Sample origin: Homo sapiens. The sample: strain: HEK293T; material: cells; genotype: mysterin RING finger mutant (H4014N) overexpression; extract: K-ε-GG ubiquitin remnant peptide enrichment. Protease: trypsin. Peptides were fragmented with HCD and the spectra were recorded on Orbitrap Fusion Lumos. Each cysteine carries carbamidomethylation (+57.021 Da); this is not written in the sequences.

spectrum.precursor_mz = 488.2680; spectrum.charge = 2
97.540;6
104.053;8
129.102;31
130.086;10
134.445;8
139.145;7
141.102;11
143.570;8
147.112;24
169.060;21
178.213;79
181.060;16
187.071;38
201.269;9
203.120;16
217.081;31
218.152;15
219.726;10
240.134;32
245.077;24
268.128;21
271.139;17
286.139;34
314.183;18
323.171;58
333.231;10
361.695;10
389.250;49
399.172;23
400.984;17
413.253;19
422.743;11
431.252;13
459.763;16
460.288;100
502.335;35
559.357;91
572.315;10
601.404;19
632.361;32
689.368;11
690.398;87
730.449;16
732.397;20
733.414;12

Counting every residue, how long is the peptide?
A total of 8 residues.

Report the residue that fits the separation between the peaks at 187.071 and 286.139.
The match is valine (V): gap 99.068, residue mass 99.068.

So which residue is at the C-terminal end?
K = lysine.

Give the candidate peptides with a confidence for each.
{"EGVMVAK[GG]K": "confident, 99%"}

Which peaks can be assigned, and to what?
104.053 = M immonium; 129.102 = y1-H2O; 130.086 = y1-NH3; 147.112 = y1; 169.060 = b2-H2O; 187.071 = b2; 268.128 = b3-H2O; 286.139 = b3; 314.183 = internal AK[GG]; 389.250 = y2; 399.172 = b4-H2O; 413.253 = internal VAK[GG]; 460.288 = y3; 559.357 = y4; 690.398 = y5

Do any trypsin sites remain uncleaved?
None were missed.

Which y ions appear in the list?
y1, y2, y3, y4 and y5.